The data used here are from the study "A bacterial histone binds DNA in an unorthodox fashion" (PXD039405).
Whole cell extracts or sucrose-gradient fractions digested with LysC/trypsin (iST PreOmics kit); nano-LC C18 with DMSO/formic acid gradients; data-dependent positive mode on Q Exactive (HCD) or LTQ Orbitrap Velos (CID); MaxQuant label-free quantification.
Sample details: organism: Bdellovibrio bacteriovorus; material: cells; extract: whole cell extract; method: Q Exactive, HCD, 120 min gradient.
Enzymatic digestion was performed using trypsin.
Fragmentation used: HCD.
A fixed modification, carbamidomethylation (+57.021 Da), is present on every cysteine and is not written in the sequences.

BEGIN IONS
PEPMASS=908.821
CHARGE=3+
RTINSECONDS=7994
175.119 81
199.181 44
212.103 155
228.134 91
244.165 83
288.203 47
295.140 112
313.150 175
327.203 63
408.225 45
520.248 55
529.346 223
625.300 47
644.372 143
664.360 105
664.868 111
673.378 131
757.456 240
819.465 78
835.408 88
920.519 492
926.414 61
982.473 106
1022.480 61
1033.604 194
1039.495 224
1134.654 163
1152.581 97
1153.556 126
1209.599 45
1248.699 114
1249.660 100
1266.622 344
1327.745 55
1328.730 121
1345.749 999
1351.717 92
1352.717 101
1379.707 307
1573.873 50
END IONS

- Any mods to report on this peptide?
  No, none.

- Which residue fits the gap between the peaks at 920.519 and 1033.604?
  The residue matching the gap of 113.085 is leucine or isoleucine (L/I), residue mass 113.084.

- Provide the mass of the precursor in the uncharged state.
  In daltons, 2723.441, from (m/z − 1.00728) × 3.

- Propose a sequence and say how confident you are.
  {"ILADHNGNFGLGGLPNTLYLDQLLR": 0.99}

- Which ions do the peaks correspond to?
  y11 1345.749
y7 920.519
b13 1266.622
b14 1379.707
y6 757.456
b10 1039.495
y4 529.346
y8 1033.604
int PNT 313.150
y9 1134.654
int PN 212.103
y5 644.372
y11^2 673.378
y11-17 1328.730
y10 1248.699
int PNT-18 295.140
y11-17^2 664.868
b9 982.473
a14+i 1352.717
b11 1152.581
a14 1351.717
int GLG 228.134
b8 835.408
y1 175.119
b10^2 520.248
y11-18 1327.745
y2 288.203
b13-17^2 625.300
b12 1209.599
a2 199.181

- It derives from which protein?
  PLD phosphodiesterase domain-containing protein (Bd3603, Q6MHE6, Bdellovibrio bacteriovorus), residues 530 to 554.